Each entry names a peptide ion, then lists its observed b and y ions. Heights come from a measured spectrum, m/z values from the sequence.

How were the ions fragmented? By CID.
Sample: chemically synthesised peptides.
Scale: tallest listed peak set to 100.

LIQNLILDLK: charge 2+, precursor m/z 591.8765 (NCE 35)
227.175; 21 (b2) | 260.197; 26 (y2) |
301.200; 1 (y5^2) | 355.234; 19 (b3) |
375.224; 27 (y3) | 469.277; 28 (b4) |
478.792; 100 (y8^2) | 488.308; 36 (y4) |
535.334; 9 (y9^2) | 582.361; 97 (b5) |
601.392; 39 (y5) | 695.445; 10 (b6) |
714.476; 27 (y6) | 808.529; 14 (b7) |
828.519; 64 (y7) | 923.556; 42 (b8) |
956.578; 97 (y8) | 1036.640; 19 (b9) |
1069.662; 2 (y9)

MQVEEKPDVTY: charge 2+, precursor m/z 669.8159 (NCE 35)
260.106; 43 (b2) | 283.129; 32 (y2) |
359.175; 26 (b3) | 373.181; 1 (b6^2) |
382.197; 1 (y3) | 426.211; 1 (y7^2) |
479.221; 1 (b8^2) | 488.217; 16 (b4) |
528.755; 3 (b9^2) | 540.266; 2 (y9^2) |
579.279; 53 (b10^2) | 594.277; 19 (y5) |
604.296; 5 (y10^2) | 617.260; 34 (b5) |
722.372; 22 (y6) | 745.355; 15 (b6) |
842.408; 1 (b7) | 851.415; 26 (y7) |
957.435; 5 (b8) | 980.457; 60 (y8) |
1056.503; 70 (b9) | 1079.526; 100 (y9) |
1157.551; 17 (b10) | 1207.584; 2 (y10)

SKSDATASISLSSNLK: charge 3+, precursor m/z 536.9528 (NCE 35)
152.087; 1 (b3^2) | 216.134; 5 (b2) |
231.140; 1 (y4^2) | 245.119; 1 (b5^2) |
260.197; 5 (y2) | 303.166; 2 (b3) |
331.161; 7 (b7^2) | 331.198; 7 (y6^2) |
374.240; 33 (y3) | 374.677; 33 (b8^2) |
374.714; 33 (y7^2) | 418.193; 2 (b4) |
431.219; 29 (b9^2) | 431.256; 29 (y8^2) |
461.272; 48 (y4) | 474.735; 53 (b10^2) |
474.772; 53 (y9^2) | 489.230; 3 (b5) |
510.290; 3 (y10^2) | 531.277; 9 (b11^2) |
548.304; 100 (y5) | 560.814; 3 (y11^2) |
574.793; 39 (b12^2) | 590.278; 5 (b6) |
596.333; 2 (y12^2) | 618.309; 15 (b13^2) |
653.846; 1 (y13^2) | 661.315; 44 (b7) |
661.388; 44 (y6) | 675.331; 14 (b14^2) |
697.362; 7 (y14^2) | 731.873; 20 (b15^2) |
748.347; 94 (b8) | 748.420; 94 (y7) |
761.410; 1 (y15^2) | 861.431; 26 (b9) |
861.504; 26 (y8) | 948.463; 5 (b10) |
948.536; 5 (y9) | 1019.573; 1 (y10) |
1061.547; 1 (b11) | 1120.621; 1 (y11) |
1191.658; 1 (y12) | 1306.685; 1 (y13)

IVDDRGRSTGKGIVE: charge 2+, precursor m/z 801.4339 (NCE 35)
247.129; 1 (y2) | 328.187; 1 (b3) |
352.203; 1 (y7^2) | 360.213; 1 (y3) |
406.722; 1 (b7^2) | 417.234; 1 (y4) |
443.214; 3 (b4) | 450.238; 1 (b8^2) |
473.769; 1 (y9^2) | 500.762; 4 (b9^2) |
502.280; 1 (y10^2) | 529.273; 1 (b10^2) |
545.329; 3 (y5) | 580.331; 76 (y11^2) |
593.320; 21 (b11^2) | 599.315; 6 (b5) |
602.351; 3 (y6) | 621.831; 4 (b12^2) |
637.844; 100 (y12^2) | 656.336; 2 (b6) |
678.373; 17 (b13^2) | 695.358; 11 (y13^2) |
703.398; 2 (y7) | 727.907; 30 (b14^2) |
744.892; 3 (y14^2) | 790.430; 2 (y8) |
812.437; 2 (b7) | 899.469; 1 (b8) |
946.532; 2 (y9) | 1000.517; 1 (b9) |
1003.553; 11 (y10) | 1057.538; 3 (b10) |
1159.654; 1 (y11) | 1242.655; 1 (b12) |
1274.681; 1 (y12) | 1355.739; 1 (b13) |
1389.708; 1 (y13)

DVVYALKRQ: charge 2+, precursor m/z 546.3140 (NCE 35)
215.103; 42 (b2) | 272.682; 1 (y4^2) |
303.178; 24 (y2) | 308.200; 5 (y5^2) |
314.171; 37 (b3) | 389.732; 64 (y6^2) |
395.229; 1 (b7^2) | 431.272; 46 (y3) |
439.266; 100 (y7^2) | 473.279; 39 (b8^2) |
477.234; 12 (b4) | 488.801; 42 (y8^2) |
548.271; 1 (b5) | 615.394; 69 (y5) |
661.356; 15 (b6) | 778.457; 90 (y6) |
789.451; 1 (b7) | 877.525; 24 (y7) |
945.552; 17 (b8)

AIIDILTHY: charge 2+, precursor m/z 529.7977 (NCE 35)
182.081; 16 (y1) | 185.128; 20 (b2) |
298.213; 10 (b3) | 319.140; 15 (y2) |
323.682; 1 (y5^2) | 381.195; 1 (y6^2) |
413.239; 23 (b4) | 420.188; 27 (y3) |
437.737; 25 (y7^2) | 439.261; 11 (b8^2) |
494.279; 1 (y8^2) | 533.272; 1 (y4) |
639.408; 17 (b6) | 646.356; 13 (y5) |
740.455; 8 (b7) | 761.383; 47 (y6) |
874.467; 100 (y7) | 877.514; 67 (b8) |
987.551; 1 (y8)

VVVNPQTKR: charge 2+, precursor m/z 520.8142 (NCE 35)
175.119; 6 (y1) | 199.144; 34 (b2) |
266.664; 1 (y4^2) | 298.213; 10 (b3) |
303.214; 3 (y2) | 315.190; 22 (y5^2) |
372.212; 32 (y6^2) | 404.262; 11 (y3) |
412.255; 9 (b4) | 421.746; 98 (y7^2) |
471.280; 23 (y8^2) | 509.308; 2 (b5) |
532.320; 3 (y4) | 629.373; 100 (y5) |
637.367; 1 (b6) | 738.414; 1 (b7) |
743.416; 51 (y6) | 842.484; 59 (y7) |
866.509; 2 (b8) | 941.553; 1 (y8)

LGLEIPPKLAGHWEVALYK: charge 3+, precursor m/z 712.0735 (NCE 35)
212.134; 1 (y3^2) | 284.197; 2 (b3) |
297.186; 1 (y5^2) | 310.176; 1 (y2) |
361.708; 1 (y6^2) | 413.239; 8 (b4) |
423.260; 1 (y3) | 481.308; 3 (b9^2) |
494.297; 1 (y4) | 523.277; 2 (y8^2) |
526.324; 7 (b5) | 545.337; 1 (b11^2) |
551.788; 1 (y9^2) | 587.306; 1 (y10^2) |
593.366; 2 (y5) | 613.866; 4 (b12^2) |
623.376; 2 (b6) | 643.848; 1 (y11^2) |
706.906; 1 (b13^2) | 707.896; 1 (y12^2) |
722.408; 2 (y6) | 756.422; 4 (y13^2) |
771.427; 1 (b14^2) | 804.948; 100 (y14^2) |
820.962; 1 (b15^2) | 848.524; 1 (b8) |
856.480; 3 (b16^2) | 861.490; 26 (y15^2) |
908.488; 5 (y7) | 913.022; 3 (b17^2) |
926.012; 14 (y16^2) | 961.608; 1 (b9) |
982.554; 4 (y17^2) | 994.554; 1 (b18^2) |
1011.065; 6 (y18^2) | 1032.645; 1 (b10) |
1045.547; 1 (y8) | 1089.667; 1 (b11) |
1102.568; 1 (y9) | 1173.605; 1 (y10) |
1226.726; 1 (b12) | 1286.689; 1 (y11) |
1412.805; 1 (b13) | 1414.784; 1 (y12) |
1511.837; 1 (y13)

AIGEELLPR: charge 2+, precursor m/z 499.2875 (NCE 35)
175.119; 3 (y1) | 185.128; 16 (b2) |
242.150; 3 (b3) | 272.172; 50 (y2) |
314.195; 1 (y5^2) | 371.193; 10 (b4) |
378.716; 1 (y6^2) | 385.256; 33 (y3) |
407.227; 4 (y7^2) | 463.769; 6 (y8^2) |
613.319; 22 (b6) | 627.382; 24 (y5) |
726.403; 37 (b7) | 756.425; 6 (y6) |
813.446; 100 (y7) | 823.456; 2 (b8) |
926.531; 1 (y8)

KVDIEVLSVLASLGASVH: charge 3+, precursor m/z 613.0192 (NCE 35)
207.111; 1 (y4^2) | 228.171; 1 (b2) |
255.145; 3 (y2) | 292.164; 1 (y6^2) |
293.166; 1 (b5^2) | 335.680; 1 (y7^2) |
342.177; 13 (y3) | 343.198; 2 (b3) |
371.198; 1 (y8^2) | 399.242; 1 (b7^2) |
413.214; 22 (y4) | 442.758; 1 (b8^2) |
456.282; 3 (b4) | 470.236; 100 (y5) |
477.274; 1 (y10^2) | 492.292; 5 (b9^2) |
520.790; 1 (y11^2) | 548.834; 13 (b10^2) |
577.332; 1 (y12^2) | 583.320; 13 (y6) |
584.353; 16 (b11^2) | 585.324; 15 (b5) |
626.867; 3 (y13^2) | 627.869; 11 (b12^2) |
670.352; 23 (y7) | 684.393; 20 (b6) |
684.411; 20 (b13^2) | 691.388; 1 (y14^2) |
712.922; 20 (b14^2) | 741.389; 14 (y8) |
748.440; 15 (b15^2) | 791.956; 9 (b16^2) |
797.477; 4 (b7) | 841.490; 3 (b17^2) |
854.473; 5 (y9) | 884.509; 2 (b8) |
953.541; 1 (y10) | 983.577; 8 (b9) |
1040.573; 2 (y11) | 1096.661; 1 (b10) |
1153.658; 1 (y12) | 1167.698; 1 (b11) |
1252.726; 1 (y13) | 1254.730; 1 (b12) |
1367.814; 1 (b13)

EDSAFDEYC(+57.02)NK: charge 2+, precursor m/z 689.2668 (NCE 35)
245.077; 3 (b2) | 261.156; 7 (y2) |
332.109; 2 (b3) | 357.150; 8 (y5^2) |
403.146; 6 (b4) | 421.186; 29 (y3) |
488.197; 6 (y7^2) | 523.716; 3 (y8^2) |
550.214; 12 (b5) | 567.232; 13 (y9^2) |
584.250; 47 (y4) | 624.745; 1 (y10^2) |
665.241; 7 (b6) | 713.292; 33 (y5) |
794.284; 8 (b7) | 828.319; 100 (y6) |
957.347; 10 (b8) | 975.388; 62 (y7) |
1046.425; 10 (y8) | 1117.378; 3 (b9) |
1133.457; 12 (y9) | 1231.421; 2 (b10) |
1248.484; 1 (y10)

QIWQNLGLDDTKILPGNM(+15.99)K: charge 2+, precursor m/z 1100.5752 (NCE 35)
408.191; 2 (y3) | 428.229; 2 (b3) |
465.213; 4 (y4) | 509.292; 1 (y9^2) |
556.288; 2 (b4) | 562.265; 100 (y5) |
624.319; 1 (y11^2) | 670.331; 3 (b5) |
675.349; 36 (y6) | 680.861; 1 (y12^2) |
709.371; 1 (y13^2) | 763.404; 1 (b13^2) |
783.415; 6 (b6) | 788.433; 12 (y7) |
822.935; 3 (y15^2) | 840.436; 4 (b7) |
868.473; 1 (b15^2) | 886.964; 3 (y16^2) |
896.983; 1 (b16^2) | 916.528; 6 (y8) |
953.520; 16 (b8) | 954.005; 16 (b17^2) |
1017.576; 56 (y9) | 1036.546; 10 (y18^2) |
1132.603; 25 (y10) | 1183.574; 14 (b10) |
1247.630; 15 (y11) | 1284.622; 3 (b11) |
1360.714; 8 (y12) | 1412.717; 3 (b12) |
1417.736; 27 (y13) | 1525.801; 17 (b13) |
1530.820; 9 (y14) | 1638.885; 50 (b14) |
1644.863; 7 (y15) | 1735.938; 1 (b15) |
1772.921; 1 (y16) | 1792.959; 1 (b16) |
1907.002; 1 (b17) | 1959.000; 1 (y17)